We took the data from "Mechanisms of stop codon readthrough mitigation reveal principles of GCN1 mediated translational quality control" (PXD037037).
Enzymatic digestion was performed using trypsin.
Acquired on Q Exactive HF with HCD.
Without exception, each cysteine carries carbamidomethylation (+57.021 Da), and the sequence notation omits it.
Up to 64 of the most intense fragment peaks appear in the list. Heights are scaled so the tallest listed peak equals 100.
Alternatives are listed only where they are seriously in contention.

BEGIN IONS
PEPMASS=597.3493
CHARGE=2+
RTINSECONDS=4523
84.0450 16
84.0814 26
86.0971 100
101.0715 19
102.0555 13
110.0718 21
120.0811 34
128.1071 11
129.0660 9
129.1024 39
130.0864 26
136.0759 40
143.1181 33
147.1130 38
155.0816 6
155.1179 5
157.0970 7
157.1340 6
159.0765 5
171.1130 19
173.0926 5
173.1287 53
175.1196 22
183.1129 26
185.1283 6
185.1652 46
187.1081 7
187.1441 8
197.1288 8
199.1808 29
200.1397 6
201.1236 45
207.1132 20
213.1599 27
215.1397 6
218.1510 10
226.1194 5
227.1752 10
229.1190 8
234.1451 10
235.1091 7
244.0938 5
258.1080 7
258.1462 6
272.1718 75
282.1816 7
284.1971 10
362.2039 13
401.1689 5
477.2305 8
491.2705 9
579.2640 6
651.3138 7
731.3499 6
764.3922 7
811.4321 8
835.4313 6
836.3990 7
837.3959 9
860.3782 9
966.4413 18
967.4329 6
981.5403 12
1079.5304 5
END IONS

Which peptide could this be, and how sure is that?
LVAVDHVELAK (99%)

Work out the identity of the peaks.
84.05 E-H2O immonium, 84.08 K-NH3 immonium, 86.10 L/I immonium, 102.06 E immonium, 110.07 H immonium, 129.10 y_1-H2O, 130.09 y_1-NH3, 147.11 y_1, 185.17 a_2, 200.14 y_2-H2O, 201.12 y_2-NH3, 213.16 b_2, 218.15 y_2, 284.20 b_3, 491.27 y_9++, 811.43 y_7, 981.54 y_9

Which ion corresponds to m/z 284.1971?
The peak at m/z 284.1971 is the ion b_3, which here means the first 3 residues (LVA), charge 1+.

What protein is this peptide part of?
Conserved Edge Expressed protein (cee-1, Q19824, Caenorhabditis elegans), residues 154 to 164.